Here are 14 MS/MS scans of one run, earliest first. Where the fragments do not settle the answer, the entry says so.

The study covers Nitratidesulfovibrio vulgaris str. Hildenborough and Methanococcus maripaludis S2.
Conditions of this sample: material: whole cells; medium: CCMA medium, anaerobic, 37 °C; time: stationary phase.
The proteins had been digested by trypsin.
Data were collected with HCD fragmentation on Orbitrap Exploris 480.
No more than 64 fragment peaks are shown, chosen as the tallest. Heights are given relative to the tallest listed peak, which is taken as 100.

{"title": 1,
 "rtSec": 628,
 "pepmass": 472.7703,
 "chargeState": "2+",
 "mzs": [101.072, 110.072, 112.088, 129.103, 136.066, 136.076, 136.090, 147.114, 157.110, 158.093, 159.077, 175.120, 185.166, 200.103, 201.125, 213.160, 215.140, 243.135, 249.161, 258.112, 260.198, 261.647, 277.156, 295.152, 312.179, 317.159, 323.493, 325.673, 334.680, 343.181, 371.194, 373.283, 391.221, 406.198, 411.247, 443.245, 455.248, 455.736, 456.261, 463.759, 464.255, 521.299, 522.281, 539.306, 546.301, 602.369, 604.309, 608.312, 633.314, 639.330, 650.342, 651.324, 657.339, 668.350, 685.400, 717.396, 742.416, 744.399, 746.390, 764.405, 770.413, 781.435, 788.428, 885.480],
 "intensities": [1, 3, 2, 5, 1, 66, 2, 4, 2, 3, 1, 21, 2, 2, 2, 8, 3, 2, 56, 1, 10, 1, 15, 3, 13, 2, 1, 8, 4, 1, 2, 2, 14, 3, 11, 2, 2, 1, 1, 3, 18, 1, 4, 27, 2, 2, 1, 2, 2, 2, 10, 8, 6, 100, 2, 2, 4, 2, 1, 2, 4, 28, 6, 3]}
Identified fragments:
y(1) +R 175.120
y(5) 602.369
y(7) +GE 788.428
b(3) +RGE 343.181
b(4) +L 456.261
b(6) +NS 657.339
b(7) +L 770.413
y(1)-H2O 157.110
y(1)-NH3 158.093
b(6)-H2O 639.330
p-H2O^2+ 463.759
p-NH3^2+ 464.255
immonium R-NH3 112.088
What it could be:
#1 RGELNSLR: 0.70
Observed mass: 943.526 Da
Likely co-fragmented peptide: YLEQVHR/2 at m/z 472.75, with b(2) 277.156, y(2) 312.179, b(3) 406.198, y(3) 411.247, y(4) 539.306, y(5) 668.350, y(6) 781.435

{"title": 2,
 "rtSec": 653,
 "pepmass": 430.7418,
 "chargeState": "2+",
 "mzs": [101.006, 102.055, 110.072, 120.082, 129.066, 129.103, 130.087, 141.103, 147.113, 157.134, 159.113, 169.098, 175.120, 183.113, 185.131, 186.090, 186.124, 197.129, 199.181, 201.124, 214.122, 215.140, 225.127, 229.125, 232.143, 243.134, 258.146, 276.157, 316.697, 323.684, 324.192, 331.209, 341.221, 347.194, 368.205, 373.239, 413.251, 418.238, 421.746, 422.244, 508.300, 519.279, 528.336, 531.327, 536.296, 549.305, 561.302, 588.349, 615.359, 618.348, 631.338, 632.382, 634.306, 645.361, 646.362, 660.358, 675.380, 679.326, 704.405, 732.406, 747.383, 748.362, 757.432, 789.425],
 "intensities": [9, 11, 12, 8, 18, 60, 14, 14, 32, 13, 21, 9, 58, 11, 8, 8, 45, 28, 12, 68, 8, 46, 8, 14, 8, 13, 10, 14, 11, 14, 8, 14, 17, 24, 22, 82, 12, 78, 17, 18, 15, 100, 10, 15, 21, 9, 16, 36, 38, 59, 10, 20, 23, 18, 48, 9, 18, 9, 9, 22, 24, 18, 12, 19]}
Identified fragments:
y(1) +K 147.113
y(2) +E 276.157
y(3) +A 347.194
y(5) +TA 519.279
y(6) +V 618.348
b(2) +EL 243.134
y(1)-H2O 129.103
y(1)-NH3 130.087
y(2)-H2O 258.146
b(2)-H2O 225.127
b(3)-H2O 324.192
a(1) 102.055
a(2) 215.140
What it could be:
#1 ELVTAAEK: 0.98
PTMs: none | Observed mass: 859.469 Da
Likely co-fragmented peptide: AGGSGLSVGR/2 at m/z 430.74, with b(2) 129.066, y(1) 175.120, b(3) 186.090, y(2) 232.143, y(3) 331.209, y(5) 531.327, y(6) 588.349, y(7) 675.380, y(8) 732.406, y(9) 789.425

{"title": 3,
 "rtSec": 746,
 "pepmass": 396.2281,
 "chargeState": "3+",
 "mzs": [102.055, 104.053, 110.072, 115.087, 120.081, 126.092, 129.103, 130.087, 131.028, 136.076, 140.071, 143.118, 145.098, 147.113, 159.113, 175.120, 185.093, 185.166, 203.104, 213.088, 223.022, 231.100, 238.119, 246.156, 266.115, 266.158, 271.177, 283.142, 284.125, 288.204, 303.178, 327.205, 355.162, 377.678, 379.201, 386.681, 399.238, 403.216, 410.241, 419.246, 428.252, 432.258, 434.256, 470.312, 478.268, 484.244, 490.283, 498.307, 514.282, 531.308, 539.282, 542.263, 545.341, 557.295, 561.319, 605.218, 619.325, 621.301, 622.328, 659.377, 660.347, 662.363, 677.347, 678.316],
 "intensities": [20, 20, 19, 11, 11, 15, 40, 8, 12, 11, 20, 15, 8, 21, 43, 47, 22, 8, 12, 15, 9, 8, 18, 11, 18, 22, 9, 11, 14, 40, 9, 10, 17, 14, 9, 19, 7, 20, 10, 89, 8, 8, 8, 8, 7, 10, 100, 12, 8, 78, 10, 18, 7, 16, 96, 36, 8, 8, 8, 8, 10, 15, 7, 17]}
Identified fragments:
y(1) +K 147.113
y(3) +MR 434.256
y(4) +P 531.308
y(4)^2+ 266.158
b(3) +K[Acetyl]GV 327.205
b(4) +T 428.252
b(5) +E 557.295
y(1)-H2O 129.103
y(1)-NH3 130.087
y(4)-NH3 514.282
b(4)-H2O 410.241
b(5)-H2O 539.282
a(1) 143.118
immonium E 102.055
immonium M 104.053
immonium K(ac)-NH3 126.092
What it could be:
#1 K[Acetyl]GVTEVPMRK: 0.90
#2 [Acetyl]-KGVTEVPMRK: 0.05
PTMs: acetylation on K1 | Observed mass: 1185.662 Da

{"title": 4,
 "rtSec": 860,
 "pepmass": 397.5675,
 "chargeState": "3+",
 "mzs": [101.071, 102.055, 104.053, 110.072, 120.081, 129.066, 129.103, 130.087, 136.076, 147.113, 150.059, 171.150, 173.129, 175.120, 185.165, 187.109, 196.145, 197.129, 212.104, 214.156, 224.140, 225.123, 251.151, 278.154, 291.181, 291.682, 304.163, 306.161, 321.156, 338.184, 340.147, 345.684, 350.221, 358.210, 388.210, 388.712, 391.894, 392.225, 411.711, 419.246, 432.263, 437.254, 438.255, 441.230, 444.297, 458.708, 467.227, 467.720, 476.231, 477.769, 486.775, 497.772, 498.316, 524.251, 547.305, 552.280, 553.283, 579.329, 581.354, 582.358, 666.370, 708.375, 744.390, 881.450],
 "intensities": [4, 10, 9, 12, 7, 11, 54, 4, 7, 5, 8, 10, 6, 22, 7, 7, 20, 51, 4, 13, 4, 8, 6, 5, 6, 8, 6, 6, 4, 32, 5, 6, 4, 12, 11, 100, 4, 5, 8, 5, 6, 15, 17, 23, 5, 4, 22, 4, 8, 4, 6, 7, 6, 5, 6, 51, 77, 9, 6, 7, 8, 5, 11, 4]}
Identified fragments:
y(1) +K 147.113
y(1)-H2O 129.103
y(1)-NH3 130.087
p-NH3^3+ 391.894
immonium E 102.055
p-NH3^3+ iso1 392.225
What it could be:
#1 KLSKGSSENIK: 0.40
Observed mass: 1189.681 Da

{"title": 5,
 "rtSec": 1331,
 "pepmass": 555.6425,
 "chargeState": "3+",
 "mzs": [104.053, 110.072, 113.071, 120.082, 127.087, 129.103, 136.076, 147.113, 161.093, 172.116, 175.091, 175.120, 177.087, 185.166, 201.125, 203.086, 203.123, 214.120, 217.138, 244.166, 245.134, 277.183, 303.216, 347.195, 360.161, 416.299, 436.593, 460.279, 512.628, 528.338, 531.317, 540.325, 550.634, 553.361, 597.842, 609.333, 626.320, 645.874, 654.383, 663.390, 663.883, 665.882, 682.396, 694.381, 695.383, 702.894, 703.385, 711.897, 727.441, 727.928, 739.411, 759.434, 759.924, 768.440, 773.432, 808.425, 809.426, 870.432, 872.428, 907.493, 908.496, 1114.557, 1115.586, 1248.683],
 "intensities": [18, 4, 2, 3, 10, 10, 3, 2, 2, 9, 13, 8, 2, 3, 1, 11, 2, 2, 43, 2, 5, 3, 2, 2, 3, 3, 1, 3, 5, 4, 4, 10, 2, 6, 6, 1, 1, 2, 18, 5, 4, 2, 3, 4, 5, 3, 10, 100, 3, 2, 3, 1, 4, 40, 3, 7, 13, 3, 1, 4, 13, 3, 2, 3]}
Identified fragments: -
What it could be: not identified
Observed mass: 1663.906 Da
A peptide near this m/z would explain some peaks: AMVNYALEAK/2 at m/z 555.29, with y(1) 147.113, b(2) 203.086, y(3) 347.195, y(4) 460.279, y(5) 531.317, y(6) 694.381, y(7) 808.425, y(8) 907.493

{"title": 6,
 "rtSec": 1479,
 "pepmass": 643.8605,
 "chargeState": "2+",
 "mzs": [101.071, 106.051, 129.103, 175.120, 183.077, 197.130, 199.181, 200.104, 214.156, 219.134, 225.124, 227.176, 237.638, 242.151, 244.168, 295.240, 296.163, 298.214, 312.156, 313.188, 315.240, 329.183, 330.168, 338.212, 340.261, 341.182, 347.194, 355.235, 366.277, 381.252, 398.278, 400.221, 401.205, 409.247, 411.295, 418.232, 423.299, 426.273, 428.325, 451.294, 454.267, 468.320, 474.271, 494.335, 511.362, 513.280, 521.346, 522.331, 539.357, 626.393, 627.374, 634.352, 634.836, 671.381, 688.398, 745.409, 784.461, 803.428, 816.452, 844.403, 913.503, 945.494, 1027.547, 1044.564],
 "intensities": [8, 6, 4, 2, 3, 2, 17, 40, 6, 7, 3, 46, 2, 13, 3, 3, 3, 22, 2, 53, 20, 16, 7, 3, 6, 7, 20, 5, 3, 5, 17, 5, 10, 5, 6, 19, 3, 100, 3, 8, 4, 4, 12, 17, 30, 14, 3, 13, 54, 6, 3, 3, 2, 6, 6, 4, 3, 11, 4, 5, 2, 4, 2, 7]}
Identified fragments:
y(1) +R 175.120
y(4) +DAL 474.271
y(6) +TL 688.398
b(3) +ALG 242.151
y(6)-NH3 671.381
y(10)-H2O 1027.547
a(3) 214.156
What it could be:
#1 ALGVSGNTLDALR: 0.30
Observed mass: 1285.706 Da

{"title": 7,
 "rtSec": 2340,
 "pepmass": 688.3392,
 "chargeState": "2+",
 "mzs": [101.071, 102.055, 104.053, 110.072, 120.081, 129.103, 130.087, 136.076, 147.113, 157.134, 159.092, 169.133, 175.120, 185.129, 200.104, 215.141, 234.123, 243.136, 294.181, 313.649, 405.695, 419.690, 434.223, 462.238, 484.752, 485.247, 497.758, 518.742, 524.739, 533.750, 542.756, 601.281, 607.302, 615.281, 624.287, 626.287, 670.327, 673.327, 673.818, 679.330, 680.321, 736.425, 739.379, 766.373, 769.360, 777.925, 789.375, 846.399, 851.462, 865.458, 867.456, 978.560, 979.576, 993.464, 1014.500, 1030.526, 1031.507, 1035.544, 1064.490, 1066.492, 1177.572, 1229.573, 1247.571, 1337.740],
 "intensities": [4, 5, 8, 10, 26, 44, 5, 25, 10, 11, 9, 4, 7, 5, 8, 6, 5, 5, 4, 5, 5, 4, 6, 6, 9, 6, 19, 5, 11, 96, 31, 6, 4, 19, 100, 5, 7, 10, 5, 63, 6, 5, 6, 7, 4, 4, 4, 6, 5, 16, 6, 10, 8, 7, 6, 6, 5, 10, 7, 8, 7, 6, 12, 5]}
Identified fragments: -
What it could be: unassigned
Observed mass: 1374.664 Da

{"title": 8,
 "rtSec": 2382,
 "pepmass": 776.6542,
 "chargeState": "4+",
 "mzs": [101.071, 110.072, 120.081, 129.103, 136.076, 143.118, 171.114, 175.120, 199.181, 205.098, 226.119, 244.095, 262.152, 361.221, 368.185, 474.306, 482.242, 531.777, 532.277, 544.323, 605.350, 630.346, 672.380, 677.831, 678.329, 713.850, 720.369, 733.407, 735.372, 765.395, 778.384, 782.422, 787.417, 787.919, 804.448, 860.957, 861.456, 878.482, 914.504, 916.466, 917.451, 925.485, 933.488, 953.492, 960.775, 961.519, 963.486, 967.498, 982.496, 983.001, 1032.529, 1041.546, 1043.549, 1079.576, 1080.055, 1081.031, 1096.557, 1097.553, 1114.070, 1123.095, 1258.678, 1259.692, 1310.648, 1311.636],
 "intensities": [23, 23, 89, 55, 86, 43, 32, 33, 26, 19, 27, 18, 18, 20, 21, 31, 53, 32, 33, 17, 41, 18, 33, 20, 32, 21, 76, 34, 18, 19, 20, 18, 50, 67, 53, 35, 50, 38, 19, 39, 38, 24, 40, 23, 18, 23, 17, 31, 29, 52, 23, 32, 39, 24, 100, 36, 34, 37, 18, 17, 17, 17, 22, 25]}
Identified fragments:
y(1) +R 175.120
y(4) +QQL 544.323
y(5) +Q 672.380
y(7) +EI 914.504
y(8) +E 1043.549
y(10) +SK 1258.678
y(13)^2+ +SDI 787.417
y(14)^2+ +F 860.957
y(16)^2+ +DQ 982.496
b(2) +FG 205.098
b(7) 765.395
b(8) +I 878.482
b(9) +Y 1041.546
y(15)-NH3^2+ 916.466
b(8)-NH3 861.456
immonium Q 101.071
immonium F 120.081
immonium Y 136.076
y(13)^2+ iso1 787.919
y(16)^2+ iso1 983.001
y(10) iso1 1259.692
What it could be:
#1 FGVADKFIYVDQFSDISKEEIQQQLR: 0.90
PTMs: none | Observed mass: 3102.588 Da

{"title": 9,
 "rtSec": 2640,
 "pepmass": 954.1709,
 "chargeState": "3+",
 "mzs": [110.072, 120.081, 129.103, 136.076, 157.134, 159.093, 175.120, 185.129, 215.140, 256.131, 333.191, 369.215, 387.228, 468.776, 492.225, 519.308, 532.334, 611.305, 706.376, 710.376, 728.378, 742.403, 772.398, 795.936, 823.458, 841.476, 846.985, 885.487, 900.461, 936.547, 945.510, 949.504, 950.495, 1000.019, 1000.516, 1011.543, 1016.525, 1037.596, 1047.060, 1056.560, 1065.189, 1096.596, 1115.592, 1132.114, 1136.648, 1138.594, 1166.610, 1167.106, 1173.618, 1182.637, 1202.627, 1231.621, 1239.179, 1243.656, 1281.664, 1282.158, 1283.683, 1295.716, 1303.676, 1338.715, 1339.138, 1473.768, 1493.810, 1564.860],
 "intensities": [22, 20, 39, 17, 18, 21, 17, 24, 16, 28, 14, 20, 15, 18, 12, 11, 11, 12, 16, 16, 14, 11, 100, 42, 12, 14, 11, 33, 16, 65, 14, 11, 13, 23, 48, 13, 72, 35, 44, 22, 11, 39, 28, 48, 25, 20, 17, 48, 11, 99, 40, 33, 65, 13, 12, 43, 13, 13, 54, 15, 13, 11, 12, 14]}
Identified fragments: -
What it could be: not identified
Observed mass: 2859.491 Da
A peptide near this m/z would explain some peaks: FTWGLTSVMLPAGVDGTR/2 at m/z 954.49, with y(1) 175.120, b(4) 492.225, y(8) 772.398, y(10) 1016.525, y(11) 1115.592, y(12) 1202.627, y(13) 1303.676, y(15) 1473.768

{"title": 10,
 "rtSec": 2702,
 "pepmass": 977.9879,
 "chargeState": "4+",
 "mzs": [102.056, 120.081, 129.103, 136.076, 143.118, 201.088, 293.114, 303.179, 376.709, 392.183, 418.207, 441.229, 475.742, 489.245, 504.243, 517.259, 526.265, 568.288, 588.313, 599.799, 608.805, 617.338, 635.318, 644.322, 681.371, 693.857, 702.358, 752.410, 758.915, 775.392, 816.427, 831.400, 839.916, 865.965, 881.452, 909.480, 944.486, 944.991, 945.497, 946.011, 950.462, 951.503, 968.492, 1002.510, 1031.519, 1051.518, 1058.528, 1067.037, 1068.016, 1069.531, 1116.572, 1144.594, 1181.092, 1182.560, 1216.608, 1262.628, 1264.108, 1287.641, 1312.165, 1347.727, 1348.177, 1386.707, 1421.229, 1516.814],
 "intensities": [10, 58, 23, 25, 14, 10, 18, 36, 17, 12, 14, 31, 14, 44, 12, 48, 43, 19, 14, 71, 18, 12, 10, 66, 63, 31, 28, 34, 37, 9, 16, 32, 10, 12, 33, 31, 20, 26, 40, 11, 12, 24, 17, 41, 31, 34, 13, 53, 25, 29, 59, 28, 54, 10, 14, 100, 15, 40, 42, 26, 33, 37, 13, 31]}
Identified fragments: -
What it could be: unassigned
Observed mass: 3907.922 Da

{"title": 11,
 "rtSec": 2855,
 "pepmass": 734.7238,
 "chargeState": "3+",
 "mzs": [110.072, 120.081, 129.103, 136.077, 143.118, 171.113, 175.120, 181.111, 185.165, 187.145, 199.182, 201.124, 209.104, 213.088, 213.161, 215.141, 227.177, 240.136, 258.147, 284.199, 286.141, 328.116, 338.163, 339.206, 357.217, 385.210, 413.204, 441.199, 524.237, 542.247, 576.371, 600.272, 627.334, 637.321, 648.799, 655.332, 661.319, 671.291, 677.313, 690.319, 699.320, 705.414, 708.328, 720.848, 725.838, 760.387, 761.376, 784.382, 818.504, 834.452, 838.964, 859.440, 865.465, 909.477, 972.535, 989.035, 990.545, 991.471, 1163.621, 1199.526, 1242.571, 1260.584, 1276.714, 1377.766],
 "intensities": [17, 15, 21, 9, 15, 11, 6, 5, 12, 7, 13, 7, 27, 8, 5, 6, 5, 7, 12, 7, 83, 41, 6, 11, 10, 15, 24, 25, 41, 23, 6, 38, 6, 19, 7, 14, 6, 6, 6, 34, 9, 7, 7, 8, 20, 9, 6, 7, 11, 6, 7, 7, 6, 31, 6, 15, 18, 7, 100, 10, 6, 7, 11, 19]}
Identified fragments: -
What it could be: no confident match
Observed mass: 2201.150 Da

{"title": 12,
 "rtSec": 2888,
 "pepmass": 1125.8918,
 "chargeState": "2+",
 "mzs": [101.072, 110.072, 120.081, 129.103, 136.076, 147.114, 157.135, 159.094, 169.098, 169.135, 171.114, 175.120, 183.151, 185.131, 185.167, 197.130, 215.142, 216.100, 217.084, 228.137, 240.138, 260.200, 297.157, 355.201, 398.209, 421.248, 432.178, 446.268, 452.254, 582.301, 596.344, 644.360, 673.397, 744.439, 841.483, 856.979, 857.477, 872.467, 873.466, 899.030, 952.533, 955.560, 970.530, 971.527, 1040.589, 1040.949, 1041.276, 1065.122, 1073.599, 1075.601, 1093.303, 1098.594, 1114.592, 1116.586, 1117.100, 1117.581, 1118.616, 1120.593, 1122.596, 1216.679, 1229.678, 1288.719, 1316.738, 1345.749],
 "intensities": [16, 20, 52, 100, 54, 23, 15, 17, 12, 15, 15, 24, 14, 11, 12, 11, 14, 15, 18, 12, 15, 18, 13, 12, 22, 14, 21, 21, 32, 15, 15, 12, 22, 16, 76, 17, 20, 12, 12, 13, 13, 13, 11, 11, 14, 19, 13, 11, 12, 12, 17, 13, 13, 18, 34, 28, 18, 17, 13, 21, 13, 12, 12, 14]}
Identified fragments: -
What it could be: unknown
Observed mass: 2249.769 Da

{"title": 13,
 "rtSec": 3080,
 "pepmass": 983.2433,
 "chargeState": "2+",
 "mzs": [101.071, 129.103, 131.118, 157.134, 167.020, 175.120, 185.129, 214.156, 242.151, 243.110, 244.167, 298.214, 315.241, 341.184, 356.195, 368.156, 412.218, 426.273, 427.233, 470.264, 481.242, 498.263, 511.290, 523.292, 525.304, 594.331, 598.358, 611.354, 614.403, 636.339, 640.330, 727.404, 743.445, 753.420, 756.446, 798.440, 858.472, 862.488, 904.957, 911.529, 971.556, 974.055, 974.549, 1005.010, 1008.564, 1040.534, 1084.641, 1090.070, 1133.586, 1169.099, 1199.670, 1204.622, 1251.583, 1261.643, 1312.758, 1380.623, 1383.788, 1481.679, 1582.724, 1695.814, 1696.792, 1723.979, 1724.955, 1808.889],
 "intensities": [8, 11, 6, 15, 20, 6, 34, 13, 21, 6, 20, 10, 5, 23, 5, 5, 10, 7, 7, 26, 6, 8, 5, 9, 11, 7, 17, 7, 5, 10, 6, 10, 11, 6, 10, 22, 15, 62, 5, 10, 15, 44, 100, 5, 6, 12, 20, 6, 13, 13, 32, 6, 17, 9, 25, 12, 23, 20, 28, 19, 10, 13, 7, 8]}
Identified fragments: -
What it could be: unassigned
Observed mass: 1964.472 Da
A peptide near this m/z would explain some peaks: QLPDKAIDLIDEAAALIR/2 at m/z 983.06, with y(1) 175.120, b(2) 242.151, y(6) 614.403, y(7) 743.445, y(8) 858.472, y(9) 971.556, y(10) 1084.641, y(11) 1199.670, y(13) 1383.788

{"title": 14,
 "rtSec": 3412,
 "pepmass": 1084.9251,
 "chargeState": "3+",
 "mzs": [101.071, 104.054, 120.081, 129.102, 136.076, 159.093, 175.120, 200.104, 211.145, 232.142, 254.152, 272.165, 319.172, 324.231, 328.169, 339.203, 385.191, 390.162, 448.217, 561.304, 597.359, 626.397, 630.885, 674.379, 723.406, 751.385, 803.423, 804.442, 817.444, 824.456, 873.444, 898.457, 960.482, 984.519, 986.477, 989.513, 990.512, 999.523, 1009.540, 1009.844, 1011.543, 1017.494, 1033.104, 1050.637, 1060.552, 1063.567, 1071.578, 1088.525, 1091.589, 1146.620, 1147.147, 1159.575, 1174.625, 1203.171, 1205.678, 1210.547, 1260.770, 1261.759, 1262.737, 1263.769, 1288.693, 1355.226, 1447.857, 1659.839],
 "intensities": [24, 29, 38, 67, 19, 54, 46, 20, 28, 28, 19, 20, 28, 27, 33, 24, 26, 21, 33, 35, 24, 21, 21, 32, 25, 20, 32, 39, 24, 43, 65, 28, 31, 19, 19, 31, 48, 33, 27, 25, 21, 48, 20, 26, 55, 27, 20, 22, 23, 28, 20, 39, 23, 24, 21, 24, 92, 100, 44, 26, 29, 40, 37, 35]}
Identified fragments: -
What it could be: unassigned
Observed mass: 3251.753 Da